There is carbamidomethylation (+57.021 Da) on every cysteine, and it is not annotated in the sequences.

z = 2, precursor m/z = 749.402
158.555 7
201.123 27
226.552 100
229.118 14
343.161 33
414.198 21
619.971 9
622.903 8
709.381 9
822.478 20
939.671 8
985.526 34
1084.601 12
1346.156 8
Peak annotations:
mz,ion
709.38,y6+
822.48,y7+
985.53,y8+
1084.60,y9+
229.12,b2+
343.16,b3+
414.20,b4+
201.12,a2+
Putative peptide: DINAVYIYANTLK
Posterior probability: 99%
Modified residues: none
Molecular formula: C69H108N16O21
Theoretical neutral mass: 1496.7875 Da
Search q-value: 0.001
Source protein: 5'-nucleotidase C-terminal domain-containing protein (NA23_05740, A0AAI8CLI5)
Protein positions: 395-407
Precursor neutral mass: 1496.789 Da

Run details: Taxon: Fervidobacterium islandicum. Experimental condition: strain: H-21; genome: CP126499. The protein sample was treated with trypsin for digestion. Analysis was carried out on Orbitrap Exploris 480.